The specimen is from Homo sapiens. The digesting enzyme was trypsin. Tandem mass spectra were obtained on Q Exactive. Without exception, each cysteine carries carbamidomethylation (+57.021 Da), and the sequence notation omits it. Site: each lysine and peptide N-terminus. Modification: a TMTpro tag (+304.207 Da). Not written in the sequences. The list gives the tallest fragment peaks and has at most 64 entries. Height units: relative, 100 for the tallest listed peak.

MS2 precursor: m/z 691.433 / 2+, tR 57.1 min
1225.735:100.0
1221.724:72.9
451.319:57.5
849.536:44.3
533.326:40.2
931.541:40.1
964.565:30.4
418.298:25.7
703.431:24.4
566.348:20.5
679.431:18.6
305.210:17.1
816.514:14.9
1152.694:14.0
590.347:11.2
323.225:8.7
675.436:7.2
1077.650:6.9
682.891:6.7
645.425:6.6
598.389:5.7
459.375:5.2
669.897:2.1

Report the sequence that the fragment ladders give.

Precursor m/z 691.433 at 2+ works out to 1380.851 Da neutral mass.

y ladder (C-terminus first), start = water + proton (19.018):
y1 451.319: +432.301 = K(+304.21)
y2 566.348: +115.029 = D
y3 679.431: +113.083 = L/I
y5 849.536: +170.105 = a gap that fits A + V, or G + L/I (order open)
y6 964.565: +115.029 = D
The whole peptide (MH+) lies 417.29 above the last y ion, matching L/I with the terminal +304.21

b-ion ladder, read starting at the N-terminus, from a single proton (1.007):
b1 418.298: +417.291 = L/I with the terminal +304.21
b2 533.326: +115.028 = D
b3 590.347: +57.021 = G
b4 703.431: +113.084 = L/I
b5 816.514: +113.083 = L/I
b6 931.541: +115.027 = D
MH+ minus water minus the last b ion: 432.31 = K(+304.21)

For the matched peptide, IDGIIDK, the calculated mass is 1380.847 Da. The steps do not tell L from I, so the letters chosen there are not shown by the ladders.

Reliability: fairly high, 85%
Other possibilities: LDGILDK - very low, 15%
Peak assignments, assuming the first:
  418.298 b1
  451.319 y1
  533.326 b2
  566.348 y2
  590.347 b3
  675.436 a4
  679.431 y3
  703.431 b4
  816.514 b5
  849.536 y5
  931.541 b6
  964.565 y6